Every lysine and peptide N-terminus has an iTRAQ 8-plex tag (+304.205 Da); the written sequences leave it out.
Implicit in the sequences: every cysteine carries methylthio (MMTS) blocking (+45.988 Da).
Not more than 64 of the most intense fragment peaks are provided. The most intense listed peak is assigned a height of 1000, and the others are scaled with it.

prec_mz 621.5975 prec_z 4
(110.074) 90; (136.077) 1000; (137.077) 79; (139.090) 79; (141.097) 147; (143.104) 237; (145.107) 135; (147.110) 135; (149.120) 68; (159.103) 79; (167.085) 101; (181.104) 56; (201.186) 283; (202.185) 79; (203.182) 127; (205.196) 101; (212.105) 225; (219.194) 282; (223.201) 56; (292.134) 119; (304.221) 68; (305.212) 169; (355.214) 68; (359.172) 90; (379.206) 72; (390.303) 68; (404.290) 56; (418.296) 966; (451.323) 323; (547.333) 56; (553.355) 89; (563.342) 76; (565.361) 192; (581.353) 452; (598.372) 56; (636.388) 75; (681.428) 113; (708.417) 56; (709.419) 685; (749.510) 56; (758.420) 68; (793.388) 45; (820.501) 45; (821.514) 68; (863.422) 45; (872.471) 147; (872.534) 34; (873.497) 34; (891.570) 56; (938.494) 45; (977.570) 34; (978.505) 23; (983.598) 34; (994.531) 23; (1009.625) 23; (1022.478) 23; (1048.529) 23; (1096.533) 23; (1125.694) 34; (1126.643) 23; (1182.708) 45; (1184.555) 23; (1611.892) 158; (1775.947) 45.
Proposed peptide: LYQYPNFAGPHAALANK (confidence 0.99)
Monoisotopic mass: 2482.3582 Da
Precursor mass error: +1.1 ppm
Species: Homo sapiens
Ion assignments: 451.32: y1+; 565.36: y2+; 636.39: y3+; 891.57: y6+; 563.34: y8++; 1182.71: y9+; 1611.89: y13+; 418.30: b1+; 581.35: b2+; 709.42: b3+; 872.47: b4+; 390.30: a1+; 553.36: a2+; 681.43: a3+; 212.11: PN internal; 359.17: PNF internal; 110.07: imm(H); 136.08: imm(Y); 305.21: cleaved tag

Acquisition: Taxon: Homo sapiens. Conditions of this sample: strain: Calu-3; material: cells. Proteolysis: trypsin. Analysis was carried out on TripleTOF 5600.